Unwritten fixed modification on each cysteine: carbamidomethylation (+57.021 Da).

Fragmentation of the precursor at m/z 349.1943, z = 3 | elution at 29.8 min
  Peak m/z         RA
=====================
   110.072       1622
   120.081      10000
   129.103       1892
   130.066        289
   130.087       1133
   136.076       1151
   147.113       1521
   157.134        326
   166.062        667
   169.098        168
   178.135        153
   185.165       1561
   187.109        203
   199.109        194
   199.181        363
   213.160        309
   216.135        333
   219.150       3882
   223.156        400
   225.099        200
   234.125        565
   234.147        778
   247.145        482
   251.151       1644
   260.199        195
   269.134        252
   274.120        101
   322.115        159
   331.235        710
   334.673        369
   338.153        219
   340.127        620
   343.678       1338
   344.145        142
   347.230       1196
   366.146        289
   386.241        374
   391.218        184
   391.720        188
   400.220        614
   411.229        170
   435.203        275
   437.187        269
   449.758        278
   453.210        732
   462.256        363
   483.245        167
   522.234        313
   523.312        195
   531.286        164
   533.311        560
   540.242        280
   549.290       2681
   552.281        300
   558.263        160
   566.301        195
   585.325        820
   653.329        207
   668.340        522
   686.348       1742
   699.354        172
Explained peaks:
147.113  y1 +K
234.147  y2 +S
347.230  y3 +L
462.256  y4 +D
549.290  y5 +S
686.348  y6 +H
343.678  y6^2
400.220  y7^2 +I
449.758  y8^2 +V
247.145  b2 +FV
699.354  b6
129.103  y1-H2O
130.087  y1-NH3
216.135  y2-H2O
531.286  y5-H2O
668.340  y6-H2O
334.673  y6-H2O^2
391.218  y7-H2O^2
219.150  a2
185.165  VI-CO internal
213.160  VI internal
223.156  IH-CO internal
225.099  HS internal
251.151  IH internal
322.115  HSD-H2O internal
340.127  HSD internal
453.210  IHSD internal
110.072  H immonium
120.081  F immonium
391.720  y7-H2O^2 M+1
Plausible peptides:
* FVIHSDLSK (prob. 0.99)
Mods: none
Formula: C48H76N12O14
Calculated mass: 1044.5604 Da
Matched intensity: 78%
Protein match: Gamma-tubulin complex component 5 (TUBGCP5, Q96RT8)
Measured neutral mass: 1044.561 Da
Residues the ladder does not order: none

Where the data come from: The sample was prepared from Homo sapiens. Protease: trypsin. Fragmented using HCD.